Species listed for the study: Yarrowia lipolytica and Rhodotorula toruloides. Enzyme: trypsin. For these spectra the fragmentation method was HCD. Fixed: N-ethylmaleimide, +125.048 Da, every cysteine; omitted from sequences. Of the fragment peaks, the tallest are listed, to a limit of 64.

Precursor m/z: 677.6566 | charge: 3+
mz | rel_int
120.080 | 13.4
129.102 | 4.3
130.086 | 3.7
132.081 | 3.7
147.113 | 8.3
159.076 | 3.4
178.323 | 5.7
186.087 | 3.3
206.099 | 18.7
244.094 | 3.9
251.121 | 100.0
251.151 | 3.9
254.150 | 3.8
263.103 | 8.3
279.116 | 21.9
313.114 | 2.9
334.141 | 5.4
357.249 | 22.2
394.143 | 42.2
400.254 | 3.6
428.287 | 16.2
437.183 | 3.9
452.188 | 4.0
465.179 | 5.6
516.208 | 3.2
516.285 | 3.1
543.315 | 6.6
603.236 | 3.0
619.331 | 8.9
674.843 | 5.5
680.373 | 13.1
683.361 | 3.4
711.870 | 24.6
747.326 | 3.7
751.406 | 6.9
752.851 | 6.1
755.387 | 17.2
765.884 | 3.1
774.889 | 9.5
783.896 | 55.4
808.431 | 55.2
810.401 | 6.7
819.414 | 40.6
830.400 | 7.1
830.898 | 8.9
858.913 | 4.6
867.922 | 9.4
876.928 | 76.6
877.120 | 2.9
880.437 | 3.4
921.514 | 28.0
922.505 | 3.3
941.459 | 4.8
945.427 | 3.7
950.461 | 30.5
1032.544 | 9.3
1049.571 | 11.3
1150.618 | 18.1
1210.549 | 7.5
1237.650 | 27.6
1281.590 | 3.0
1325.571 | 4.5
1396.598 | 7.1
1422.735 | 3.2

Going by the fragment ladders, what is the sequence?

Precursor neutral mass is 2029.948 Da (m/z 677.6566, charge state 3+).

The y-ion series, read from the C-terminus, with a start of 19.018 (water plus a proton):
y1 147.113: +128.095 = K
y3 357.249: +210.136 = a mass that would fit L/I + P
y4 428.287: +71.038 = A
y5 543.315: +115.028 = D
y6 680.373: +137.058 = H
y7 751.406: +71.033 = A
y8 808.431: +57.025 = G
y9 921.514: +113.083 = L/I
y10 1049.571: +128.057 = Q
y11 1150.618: +101.047 = T
y12 1237.650: +87.032 = S
y14 1422.735: +185.085 = a mass that would fit A + N, or G + Q
End of the y ladder to MH+: 608.22 = a stretch that the mass alone does not identify

Series: b; read from: N-terminus; start: a proton (1.007):
b2 279.116: +278.109 = a mass that would fit D + Y, or F + M
b3 394.143: +115.027 = D
b4 465.179: +71.036 = A

From b 465.179, y 1422.735 and the neutral mass: 144.05 = a mass that would fit G + S

Sequence with mass gaps: (278.109 Da)DA(144.05 Da)(185.085 Da)STQLGAHDA(210.136 Da)K. L = Leu or Ile.

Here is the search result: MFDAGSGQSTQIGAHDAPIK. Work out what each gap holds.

- MF: calculated 278.109, observed 278.109
- GS: calculated 144.053, observed 144.05
- GQ: calculated 185.080, observed 185.085
- PI: calculated 210.137, observed 210.136
Whole peptide: calculated 2029.953 Da, measured 2029.948.

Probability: 0.99
What each peak is: 120.080 -> imm(F) | 129.102 -> y1-H2O | 130.086 -> y1-NH3 | 147.113 -> y1 | 186.087 -> GQ internal | 244.094 -> DAG internal | 251.121 -> a2 | 263.103 -> FD internal | 279.116 -> b2 | 334.141 -> FDA internal | 357.249 -> y3 | 394.143 -> b3 | 428.287 -> y4 | 437.183 -> a4 | 465.179 -> b4 | 516.285 -> y10-H2O++ | 543.315 -> y5 | 619.331 -> y12++ | 674.843 -> y13-NH3++ | 680.373 -> y6 | 683.361 -> y13++ | 711.870 -> y14++ | 751.406 -> y7 | 755.387 -> y15++ | 774.889 -> y16-H2O++ | 783.896 -> y16++ | 808.431 -> y8 | 819.414 -> y17++ | 867.922 -> y18-H2O++ | 876.928 -> y18++ | 921.514 -> y9 | 941.459 -> y19-H2O++ | 950.461 -> y19++ | 1032.544 -> y10-NH3 | 1049.571 -> y10 | 1150.618 -> y11 | 1237.650 -> y12 | 1422.735 -> y14